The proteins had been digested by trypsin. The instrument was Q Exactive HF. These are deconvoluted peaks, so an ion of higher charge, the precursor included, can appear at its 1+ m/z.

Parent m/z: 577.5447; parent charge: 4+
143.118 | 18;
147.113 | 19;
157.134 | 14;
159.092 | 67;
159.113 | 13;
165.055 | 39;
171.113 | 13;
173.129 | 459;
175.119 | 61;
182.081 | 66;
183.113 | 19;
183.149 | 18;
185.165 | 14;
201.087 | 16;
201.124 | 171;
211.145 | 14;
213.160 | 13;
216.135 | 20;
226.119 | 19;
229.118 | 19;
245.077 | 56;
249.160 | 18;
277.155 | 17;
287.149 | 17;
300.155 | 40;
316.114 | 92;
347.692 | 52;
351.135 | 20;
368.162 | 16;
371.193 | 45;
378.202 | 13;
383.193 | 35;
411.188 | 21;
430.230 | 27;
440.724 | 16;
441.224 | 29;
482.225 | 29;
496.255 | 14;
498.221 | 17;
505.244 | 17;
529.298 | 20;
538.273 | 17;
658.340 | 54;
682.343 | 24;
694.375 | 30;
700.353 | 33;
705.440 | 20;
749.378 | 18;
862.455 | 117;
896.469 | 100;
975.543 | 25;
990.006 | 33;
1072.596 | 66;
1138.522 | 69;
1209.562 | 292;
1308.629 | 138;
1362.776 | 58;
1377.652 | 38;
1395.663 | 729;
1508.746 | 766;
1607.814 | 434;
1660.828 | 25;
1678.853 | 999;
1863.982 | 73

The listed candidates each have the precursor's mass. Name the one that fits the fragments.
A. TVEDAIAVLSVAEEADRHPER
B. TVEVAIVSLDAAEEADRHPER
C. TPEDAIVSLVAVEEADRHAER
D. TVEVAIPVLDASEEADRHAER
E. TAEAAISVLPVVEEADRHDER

TVEDAIAVLSVAEEADRHPER, option A. b and y ions matched in the spectrum: 16 for A, 9 for B, 1 for C, 2 for D and 2 for E.

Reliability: 99%
Fragment annotation:
143.118 int. AV-CO
171.113 int. AV
173.129 a2
175.119 y1
183.113 b2-H2O
185.165 int. VL-CO
201.087 int. AE
201.124 b2
213.160 int. VL
229.118 int. VE
245.077 int. ED
300.155 int. DAI
316.114 int. EDA
347.692 y5^2
371.193 int. DAIA
440.724 y7^2
498.221 b5-H2O
505.244 y8^2
538.273 y4
682.343 b7-H2O
694.375 y5
700.353 b7
896.469 y16^2
1138.522 y9
1209.562 y10
1308.629 y11
1377.652 y12-H2O
1395.663 y12
1508.746 y13
1607.814 y14
1660.828 y15-H2O
1678.853 y15